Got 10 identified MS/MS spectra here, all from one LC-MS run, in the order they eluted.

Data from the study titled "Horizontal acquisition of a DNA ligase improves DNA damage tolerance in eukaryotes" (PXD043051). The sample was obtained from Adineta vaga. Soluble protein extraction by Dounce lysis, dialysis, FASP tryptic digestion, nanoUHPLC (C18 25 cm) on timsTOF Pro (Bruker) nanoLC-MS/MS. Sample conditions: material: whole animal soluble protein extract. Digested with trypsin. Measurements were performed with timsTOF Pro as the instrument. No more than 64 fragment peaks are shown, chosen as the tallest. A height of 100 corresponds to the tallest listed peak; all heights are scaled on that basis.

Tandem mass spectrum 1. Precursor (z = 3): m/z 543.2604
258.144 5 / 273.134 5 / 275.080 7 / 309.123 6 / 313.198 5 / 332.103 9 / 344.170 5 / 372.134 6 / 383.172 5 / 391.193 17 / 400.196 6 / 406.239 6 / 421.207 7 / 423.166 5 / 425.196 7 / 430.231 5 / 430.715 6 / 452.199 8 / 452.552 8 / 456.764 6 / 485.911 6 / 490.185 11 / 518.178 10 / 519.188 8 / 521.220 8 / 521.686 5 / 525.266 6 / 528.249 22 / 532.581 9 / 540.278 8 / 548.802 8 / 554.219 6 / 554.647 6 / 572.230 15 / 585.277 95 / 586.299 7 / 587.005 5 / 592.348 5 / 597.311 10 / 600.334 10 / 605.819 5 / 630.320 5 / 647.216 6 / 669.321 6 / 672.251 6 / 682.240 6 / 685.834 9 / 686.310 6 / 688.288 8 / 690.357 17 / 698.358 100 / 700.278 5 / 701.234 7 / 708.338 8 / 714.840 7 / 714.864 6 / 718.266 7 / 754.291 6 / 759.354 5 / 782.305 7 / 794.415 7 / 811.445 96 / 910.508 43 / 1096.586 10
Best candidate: EAGC[+57.0215]NWVILGHSER
Assignment confidence: 99%
Modifications: carbamidomethylation on C4; Bond coverage: 9 of 13; Observed mass: 1626.759 Da; Stretches of unproven order: E1-G3, S12-R14
Identified fragments: {"y6": 698.358, "y7": 811.445, "y5": 585.277, "y8": 910.508, "y4": 528.249, "y3": 391.193, "int GC[+57.0215]NW": 518.178, "y10-NH3²⁺": 597.311, "y9": 1096.586, "int GC[+57.0215]N": 332.103, "y11²⁺": 685.834, "y9-NH3²⁺": 540.278, "y9²⁺": 548.802, "b6": 718.266, "b6-NH3": 701.234, "y7-NH3": 794.415, "int C[+57.0215]N": 275.080, "int NWV": 400.196, "y10²⁺": 605.819}

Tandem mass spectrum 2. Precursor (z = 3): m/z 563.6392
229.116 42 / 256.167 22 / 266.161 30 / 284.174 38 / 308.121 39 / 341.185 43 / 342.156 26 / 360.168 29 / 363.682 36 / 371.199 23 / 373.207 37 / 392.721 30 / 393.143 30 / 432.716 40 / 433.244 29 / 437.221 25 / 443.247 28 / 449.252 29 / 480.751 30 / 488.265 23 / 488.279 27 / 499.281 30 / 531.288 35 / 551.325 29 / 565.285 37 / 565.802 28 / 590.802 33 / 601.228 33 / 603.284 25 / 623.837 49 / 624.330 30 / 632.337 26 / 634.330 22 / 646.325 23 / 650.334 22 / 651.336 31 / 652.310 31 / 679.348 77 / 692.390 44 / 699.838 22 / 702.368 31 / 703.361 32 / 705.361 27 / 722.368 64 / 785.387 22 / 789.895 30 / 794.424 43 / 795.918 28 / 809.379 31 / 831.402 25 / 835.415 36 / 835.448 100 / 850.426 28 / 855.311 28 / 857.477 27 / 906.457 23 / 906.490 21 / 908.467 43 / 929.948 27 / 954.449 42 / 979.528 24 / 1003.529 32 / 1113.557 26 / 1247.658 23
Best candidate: IISEPTAAALAYGFHK
Assignment confidence: 90%
Modifications: none; Bond coverage: 7 of 15; Observed mass: 1687.896 Da; Stretches of unproven order: I1-E4, P5-A8, G13-F14, H15-K16
Identified fragments: {"y7": 835.448, "y13-H2O²⁺": 679.348, "y6": 722.368, "y12²⁺": 623.837, "int PTAA": 341.185, "y2": 284.174, "y5": 651.336, "y9-NH3²⁺": 480.751, "y2-H2O": 266.161, "int GFH": 342.156, "y4": 488.265, "int AAL": 256.167, "y8": 906.490}

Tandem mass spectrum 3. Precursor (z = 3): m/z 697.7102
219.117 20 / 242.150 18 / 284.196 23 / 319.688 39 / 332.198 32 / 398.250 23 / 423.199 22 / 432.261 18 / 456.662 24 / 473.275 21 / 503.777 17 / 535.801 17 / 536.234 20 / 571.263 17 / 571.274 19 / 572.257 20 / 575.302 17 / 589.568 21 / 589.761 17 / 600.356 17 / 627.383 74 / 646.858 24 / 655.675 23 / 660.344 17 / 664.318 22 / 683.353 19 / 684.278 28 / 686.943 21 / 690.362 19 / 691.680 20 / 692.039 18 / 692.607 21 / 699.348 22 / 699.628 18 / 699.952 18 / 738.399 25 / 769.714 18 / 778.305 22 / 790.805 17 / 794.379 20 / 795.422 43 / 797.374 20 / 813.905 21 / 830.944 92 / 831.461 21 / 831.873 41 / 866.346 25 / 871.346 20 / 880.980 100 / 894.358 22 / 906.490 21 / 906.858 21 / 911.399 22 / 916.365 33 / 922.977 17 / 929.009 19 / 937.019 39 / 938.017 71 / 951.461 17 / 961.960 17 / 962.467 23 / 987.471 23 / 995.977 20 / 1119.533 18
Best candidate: FALVANPSHLEAVDPVVQGK
Assignment confidence: 90%
Modifications: none; Bond coverage: 6 of 19; Observed mass: 2090.109 Da; Stretches of unproven order: F1-A2, V4-A5, P7-D14, P15-V16, V17-K20
Identified fragments: {"b16²⁺": 830.944, "y6": 627.383, "y15²⁺": 795.422, "y18²⁺": 937.019, "b3": 332.198, "y14²⁺": 738.399, "prec-NH3³⁺": 692.039}

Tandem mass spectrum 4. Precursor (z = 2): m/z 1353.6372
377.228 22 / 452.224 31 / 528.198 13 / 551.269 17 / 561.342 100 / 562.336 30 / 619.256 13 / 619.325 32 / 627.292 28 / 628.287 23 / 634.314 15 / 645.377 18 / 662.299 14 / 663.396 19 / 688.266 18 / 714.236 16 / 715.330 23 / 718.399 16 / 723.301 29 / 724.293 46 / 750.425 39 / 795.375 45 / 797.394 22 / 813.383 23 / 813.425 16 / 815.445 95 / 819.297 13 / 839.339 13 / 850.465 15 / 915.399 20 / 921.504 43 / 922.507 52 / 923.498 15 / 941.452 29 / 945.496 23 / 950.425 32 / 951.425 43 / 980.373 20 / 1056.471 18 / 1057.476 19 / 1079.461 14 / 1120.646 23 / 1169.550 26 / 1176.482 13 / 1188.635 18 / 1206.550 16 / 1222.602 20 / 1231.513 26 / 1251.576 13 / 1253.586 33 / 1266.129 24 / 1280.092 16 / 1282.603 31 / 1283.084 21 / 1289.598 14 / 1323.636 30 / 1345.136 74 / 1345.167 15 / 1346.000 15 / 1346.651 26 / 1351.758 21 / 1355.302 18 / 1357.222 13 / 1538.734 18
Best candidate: AAHEAFSVQDITNAC[+57.0215]FEPVNQMVK
Assignment confidence: 90%
Modifications: carbamidomethylation on C15; Bond coverage: 11 of 23; Observed mass: 2705.260 Da; Stretches of unproven order: H3-F6, S7-V8, T12-A14, C15-E17, N20-Q21, M22-K24
Identified fragments: {"y7": 815.445, "prec-NH3²⁺": 1345.136, "b8-H2O": 795.375, "b12-NH3": 1253.586, "y5": 619.325, "y22²⁺": 1282.603, "b9": 941.452, "b6": 627.292, "b11": 1169.550, "b8": 813.383, "y3": 377.228, "b10+i": 1057.476, "b10": 1056.471, "y6": 718.399, "y10": 1251.576}

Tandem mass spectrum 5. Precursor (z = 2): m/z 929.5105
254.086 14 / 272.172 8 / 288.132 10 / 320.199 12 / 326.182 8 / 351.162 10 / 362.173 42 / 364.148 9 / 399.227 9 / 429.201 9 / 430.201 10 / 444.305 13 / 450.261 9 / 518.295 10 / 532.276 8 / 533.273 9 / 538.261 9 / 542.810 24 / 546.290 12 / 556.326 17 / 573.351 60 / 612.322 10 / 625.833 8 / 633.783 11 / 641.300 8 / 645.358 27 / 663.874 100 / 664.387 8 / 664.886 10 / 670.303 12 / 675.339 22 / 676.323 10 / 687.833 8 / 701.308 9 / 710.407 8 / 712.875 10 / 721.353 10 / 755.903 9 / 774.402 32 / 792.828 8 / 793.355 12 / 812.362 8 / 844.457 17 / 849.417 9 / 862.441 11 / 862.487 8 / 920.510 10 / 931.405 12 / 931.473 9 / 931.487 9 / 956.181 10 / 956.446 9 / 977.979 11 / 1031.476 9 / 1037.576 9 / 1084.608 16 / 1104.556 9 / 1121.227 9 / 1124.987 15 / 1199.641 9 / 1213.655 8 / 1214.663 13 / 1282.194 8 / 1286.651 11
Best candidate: AVFVDLEPSVIDEIRR
Assignment confidence: 90%
Modifications: none; Bond coverage: 6 of 15; Observed mass: 1857.006 Da; Stretches of unproven order: A1-V2, F3-D5, P8-D12, I14-R16
Identified fragments: {"y11²⁺": 663.874, "y4": 573.351, "int FVD": 362.173, "b7": 774.402, "b6": 645.358, "y9²⁺": 542.810, "y4-NH3": 556.326, "y14²⁺": 844.457, "y9": 1084.608, "y3": 444.305, "prec-H2O²⁺": 920.510, "y12-NH3²⁺": 712.875, "y10": 1213.655, "b5": 532.276}

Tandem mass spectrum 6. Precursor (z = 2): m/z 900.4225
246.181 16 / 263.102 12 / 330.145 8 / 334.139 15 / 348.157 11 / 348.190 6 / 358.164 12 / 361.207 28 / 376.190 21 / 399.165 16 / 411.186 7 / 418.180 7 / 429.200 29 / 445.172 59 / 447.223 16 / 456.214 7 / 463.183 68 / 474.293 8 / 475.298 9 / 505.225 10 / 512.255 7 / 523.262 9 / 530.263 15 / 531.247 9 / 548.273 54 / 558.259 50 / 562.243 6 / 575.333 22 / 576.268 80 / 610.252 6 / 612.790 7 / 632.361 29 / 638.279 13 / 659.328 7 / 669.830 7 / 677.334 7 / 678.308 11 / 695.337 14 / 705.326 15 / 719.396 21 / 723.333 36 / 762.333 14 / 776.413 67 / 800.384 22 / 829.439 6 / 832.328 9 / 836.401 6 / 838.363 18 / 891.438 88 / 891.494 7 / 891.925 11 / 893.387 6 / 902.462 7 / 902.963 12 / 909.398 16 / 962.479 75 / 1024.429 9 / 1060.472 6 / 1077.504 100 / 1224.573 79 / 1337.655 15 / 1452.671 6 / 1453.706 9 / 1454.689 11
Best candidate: EAFDLFDADGSGTIDVK
Assignment confidence: 99%
Modifications: none; Bond coverage: 14 of 16; Observed mass: 1798.830 Da; Stretches of unproven order: E1-A2, V16-K17
Identified fragments: {"y11": 1077.504, "y9": 891.438, "b5": 576.268, "y12": 1224.573, "y10": 962.479, "b4": 463.183, "y8": 776.413, "b4-H2O": 445.172, "a5": 548.273, "b5-H2O": 558.259, "b6": 723.333, "y6": 632.361, "y3": 361.207, "y5": 575.333, "y15²⁺": 800.384, "y7": 719.396, "b7": 838.363, "b8": 909.398, "y2": 246.181, "int AFDL": 447.223, "int AFD": 334.139, "b6-H2O": 705.326, "y13": 1337.655, "a6": 695.337, "int FD": 263.102, "b3": 348.157, "b9": 1024.429, "y4": 474.293, "b3-H2O": 330.145, "y12²⁺": 612.790, "y14": 1452.671, "y11-NH3": 1060.472}

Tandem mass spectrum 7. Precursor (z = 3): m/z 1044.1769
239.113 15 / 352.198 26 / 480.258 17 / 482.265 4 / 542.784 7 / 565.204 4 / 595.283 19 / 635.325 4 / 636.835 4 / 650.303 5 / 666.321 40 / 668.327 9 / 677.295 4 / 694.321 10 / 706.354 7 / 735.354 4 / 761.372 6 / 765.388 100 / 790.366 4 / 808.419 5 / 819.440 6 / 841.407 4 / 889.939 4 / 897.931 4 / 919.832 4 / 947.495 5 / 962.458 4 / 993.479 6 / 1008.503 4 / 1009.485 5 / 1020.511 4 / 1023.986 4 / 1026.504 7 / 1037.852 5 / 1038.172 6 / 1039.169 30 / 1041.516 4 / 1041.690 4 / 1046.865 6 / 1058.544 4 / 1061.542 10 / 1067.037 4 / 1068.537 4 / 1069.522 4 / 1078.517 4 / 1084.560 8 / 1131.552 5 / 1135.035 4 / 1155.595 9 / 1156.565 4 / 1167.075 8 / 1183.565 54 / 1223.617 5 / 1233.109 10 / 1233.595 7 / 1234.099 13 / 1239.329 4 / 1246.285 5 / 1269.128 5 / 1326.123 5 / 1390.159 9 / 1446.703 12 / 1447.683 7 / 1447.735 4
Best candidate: THLQDAVPMTLGQEFSGYTHQIAMGIER
Assignment confidence: 90%
Modifications: none; Bond coverage: 11 of 27; Observed mass: 3129.509 Da; Stretches of unproven order: T1-H2, T10-L11, G12-E14, F15-Y18, T19-R28
Identified fragments: {"b7": 765.388, "y21²⁺": 1183.565, "b6": 666.321, "b3": 352.198, "b5": 595.283, "b4": 480.258, "b2": 239.113, "y26²⁺": 1446.703, "y22²⁺": 1233.109, "y25²⁺": 1390.159, "y10": 1155.595, "b14²⁺": 761.372, "prec-H2O³⁺": 1038.172, "b9": 993.479, "y24²⁺": 1326.123, "y19²⁺": 1069.522, "b17-H2O²⁺": 897.931, "y20²⁺": 1135.035, "y17²⁺": 962.458}

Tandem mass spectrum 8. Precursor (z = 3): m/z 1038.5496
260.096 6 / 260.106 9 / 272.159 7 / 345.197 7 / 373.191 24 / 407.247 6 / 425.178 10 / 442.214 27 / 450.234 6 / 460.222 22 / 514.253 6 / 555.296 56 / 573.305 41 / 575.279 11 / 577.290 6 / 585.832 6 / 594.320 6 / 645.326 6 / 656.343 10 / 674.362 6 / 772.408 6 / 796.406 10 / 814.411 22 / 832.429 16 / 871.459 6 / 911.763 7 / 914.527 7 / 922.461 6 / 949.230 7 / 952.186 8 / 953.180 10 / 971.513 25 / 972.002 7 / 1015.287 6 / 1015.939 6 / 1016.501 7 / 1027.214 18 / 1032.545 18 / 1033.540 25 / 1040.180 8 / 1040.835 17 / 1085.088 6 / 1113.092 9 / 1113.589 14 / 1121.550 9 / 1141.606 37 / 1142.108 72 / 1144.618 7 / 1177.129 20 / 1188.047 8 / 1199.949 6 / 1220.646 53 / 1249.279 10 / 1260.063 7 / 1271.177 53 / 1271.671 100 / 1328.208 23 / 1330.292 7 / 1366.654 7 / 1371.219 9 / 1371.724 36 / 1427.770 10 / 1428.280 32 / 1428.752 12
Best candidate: MQLSITSAGGILSLLDENTEKGPVYALHR
Assignment confidence: 90%
Modifications: none; Bond coverage: 10 of 28; Observed mass: 3112.627 Da; Stretches of unproven order: M1-Q2, G10-L12, S13-L14, L15-R29
Identified fragments: {"y24²⁺+i": 1271.671, "y21²⁺+i": 1142.108, "b5-H2O": 555.296, "y24²⁺": 1271.177, "y23²⁺": 1220.646, "b5": 573.305, "y21²⁺": 1141.606, "b4-H2O": 442.214, "y17²⁺": 971.513, "b3": 373.191, "b4": 460.222, "b8-H2O": 814.411, "y22²⁺": 1177.129, "prec-H2O³⁺": 1032.545, "b8": 832.429, "y20²⁺+i": 1113.589, "b6-H2O": 656.343, "y27²⁺": 1427.770, "y26²⁺": 1371.219, "y20²⁺": 1113.092, "b2": 260.106, "b22-NH3²⁺": 1121.550, "y27³⁺": 952.186, "a3": 345.197, "b6": 674.362, "y15²⁺": 871.459}

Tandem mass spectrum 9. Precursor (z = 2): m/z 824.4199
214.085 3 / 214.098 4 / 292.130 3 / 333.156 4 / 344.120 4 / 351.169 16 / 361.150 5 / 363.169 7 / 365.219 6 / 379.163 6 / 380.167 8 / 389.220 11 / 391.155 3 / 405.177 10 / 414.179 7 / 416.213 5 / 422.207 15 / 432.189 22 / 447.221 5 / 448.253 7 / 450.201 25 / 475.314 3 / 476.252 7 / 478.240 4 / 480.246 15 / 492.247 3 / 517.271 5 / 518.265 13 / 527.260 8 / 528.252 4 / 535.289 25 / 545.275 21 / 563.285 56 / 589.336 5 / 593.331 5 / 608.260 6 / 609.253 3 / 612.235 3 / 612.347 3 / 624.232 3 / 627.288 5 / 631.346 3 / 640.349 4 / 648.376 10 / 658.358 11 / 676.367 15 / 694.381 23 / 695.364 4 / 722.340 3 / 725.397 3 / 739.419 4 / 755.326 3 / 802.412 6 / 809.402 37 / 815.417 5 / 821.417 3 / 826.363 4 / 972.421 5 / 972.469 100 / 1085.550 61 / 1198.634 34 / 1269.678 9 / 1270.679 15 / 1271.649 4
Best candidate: SSGFALIYDTLDFAK
Assignment confidence: 99%
Modifications: none; Bond coverage: 9 of 14; Observed mass: 1646.825 Da; Stretches of unproven order: S1-F4, F13-K15
Identified fragments: {"y8": 972.469, "y9": 1085.550, "b6": 563.285, "y7": 809.402, "y10": 1198.634, "b5": 450.201, "a6": 535.289, "y6": 694.381, "b5-H2O": 432.189, "b6-H2O": 545.275, "a4": 351.169, "b7": 676.367, "y4": 480.246, "a5": 422.207, "b7-H2O": 658.358, "int GFAL": 389.220, "a7": 648.376, "y11": 1269.678, "int SGFA": 363.169, "y3": 365.219, "b4": 379.163, "y5": 593.331, "b4-H2O": 361.150, "prec-H2O²⁺": 815.417, "int SGF": 292.130, "b8-H2O": 821.417, "b3-H2O": 214.085}

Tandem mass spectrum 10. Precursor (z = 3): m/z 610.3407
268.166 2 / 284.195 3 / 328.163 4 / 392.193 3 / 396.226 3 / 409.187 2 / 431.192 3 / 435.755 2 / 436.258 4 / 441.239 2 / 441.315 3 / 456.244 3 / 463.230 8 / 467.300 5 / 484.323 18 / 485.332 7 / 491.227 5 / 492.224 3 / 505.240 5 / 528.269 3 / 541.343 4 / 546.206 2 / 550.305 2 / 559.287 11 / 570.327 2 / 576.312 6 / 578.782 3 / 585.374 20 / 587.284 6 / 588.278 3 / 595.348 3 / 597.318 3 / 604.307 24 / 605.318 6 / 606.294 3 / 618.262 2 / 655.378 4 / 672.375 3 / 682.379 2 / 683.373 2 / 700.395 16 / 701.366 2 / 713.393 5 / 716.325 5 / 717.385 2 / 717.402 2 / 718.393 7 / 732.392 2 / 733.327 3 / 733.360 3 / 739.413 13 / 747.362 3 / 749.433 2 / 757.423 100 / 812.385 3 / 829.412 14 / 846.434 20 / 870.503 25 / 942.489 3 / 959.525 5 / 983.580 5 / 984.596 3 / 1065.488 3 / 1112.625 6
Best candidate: IYNNVLELIGDTPLVR
Assignment confidence: 99%
Modifications: none; Bond coverage: 9 of 15; Observed mass: 1828.000 Da; Stretches of unproven order: I1-N4, P13-R16
Identified fragments: {"y7": 757.423, "y8": 870.503, "b5": 604.307, "y5": 585.374, "b7": 846.434, "y4": 484.323, "y6": 700.395, "b7-NH3": 829.412, "y7-H2O": 739.413, "b5-NH3": 587.284, "y10": 1112.625, "a5": 576.312, "y9": 983.580, "y4-NH3": 467.300, "b4": 505.240, "b8": 959.525, "int YNNV": 491.227, "int NNV": 328.163, "int LIG": 284.195, "int NVLE": 456.244, "b8-NH3": 942.489, "b6": 717.385, "y6-NH3": 683.373, "y6-H2O": 682.379, "y8²⁺": 435.755}